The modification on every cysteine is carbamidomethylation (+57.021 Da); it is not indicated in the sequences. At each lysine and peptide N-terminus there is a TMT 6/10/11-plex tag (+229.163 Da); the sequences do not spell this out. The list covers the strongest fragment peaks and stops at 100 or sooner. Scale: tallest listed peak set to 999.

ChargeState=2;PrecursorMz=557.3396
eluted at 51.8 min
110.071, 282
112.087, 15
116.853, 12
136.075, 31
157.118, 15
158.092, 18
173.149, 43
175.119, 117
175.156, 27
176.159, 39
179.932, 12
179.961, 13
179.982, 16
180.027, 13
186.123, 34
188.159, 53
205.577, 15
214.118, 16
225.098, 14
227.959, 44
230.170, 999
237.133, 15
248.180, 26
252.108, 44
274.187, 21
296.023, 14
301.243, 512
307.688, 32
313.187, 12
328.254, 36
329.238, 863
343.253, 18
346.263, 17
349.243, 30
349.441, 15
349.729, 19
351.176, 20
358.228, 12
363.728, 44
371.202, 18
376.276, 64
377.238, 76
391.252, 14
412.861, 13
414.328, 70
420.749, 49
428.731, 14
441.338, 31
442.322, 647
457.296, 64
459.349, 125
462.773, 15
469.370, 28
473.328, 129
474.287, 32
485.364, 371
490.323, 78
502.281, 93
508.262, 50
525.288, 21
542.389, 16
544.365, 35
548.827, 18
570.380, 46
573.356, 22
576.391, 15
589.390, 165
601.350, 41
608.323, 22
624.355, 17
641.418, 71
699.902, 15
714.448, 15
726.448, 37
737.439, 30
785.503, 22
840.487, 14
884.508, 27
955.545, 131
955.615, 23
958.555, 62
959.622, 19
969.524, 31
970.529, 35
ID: FLVHNVR (high)
Chemical formula: C49[13C]4H85N14[15N]O11
Theoretical neutral mass: 1112.6658 Da
Backbone bonds with an ion: 6 of 6
Measured neutral mass: 1112.665 Da
Ions assigned: 110.071 imm. H, 112.087 imm. R-17, 158.092 y1-17, 175.119 y1, 230.170 intact tag, 274.187 y2, 349.243 a1, 363.728 b4^2+, 371.202 y3-17, 377.238 b1, 420.749 b5^2+, 490.323 b2, 508.262 y4-17, 525.288 y4, 548.827 parent-17^2+, 589.390 b3, 624.355 y5, 726.448 b4, 737.439 y6, 840.487 b5

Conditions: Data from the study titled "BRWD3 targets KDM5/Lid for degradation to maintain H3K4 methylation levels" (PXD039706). Species of origin: Drosophila melanogaster. Enzymatic digestion was performed using trypsin. Acquired on Orbitrap Fusion with HCD.